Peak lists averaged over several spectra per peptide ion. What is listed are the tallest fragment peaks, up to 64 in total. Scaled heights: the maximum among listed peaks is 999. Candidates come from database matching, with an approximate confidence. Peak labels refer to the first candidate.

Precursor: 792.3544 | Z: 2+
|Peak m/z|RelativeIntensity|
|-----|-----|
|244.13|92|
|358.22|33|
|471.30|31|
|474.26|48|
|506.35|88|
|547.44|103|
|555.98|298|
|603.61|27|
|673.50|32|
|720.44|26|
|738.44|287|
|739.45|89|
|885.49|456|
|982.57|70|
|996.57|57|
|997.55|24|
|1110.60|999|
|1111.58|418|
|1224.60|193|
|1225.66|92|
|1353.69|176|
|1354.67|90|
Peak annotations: 358.22 = y3-NH3, 474.26 = b4, 506.35 = y4, 555.98 = y9++, 720.44 = y6-H2O, 738.44 = y6, 739.45 = y6 isotope, 885.49 = y7, 996.57 = y8-NH3, 997.55 = y8-NH3 isotope, 1110.60 = y9, 1111.58 = y9 isotope, 1224.60 = y10, 1225.66 = y10 isotope, 1353.69 = y11, 1354.67 = y11 isotope
ID: VMENPQFMTMAER
Confidence: 99%
Modified residues: none
Chemical formula: C66H106N18O21S3
Monoisotopic mass: 1582.6942 Da

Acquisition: Material from Zea mays was analysed. Fragmentation was carried out by HCD. Fragment masses are of low resolution, good to about 0.5 m/z.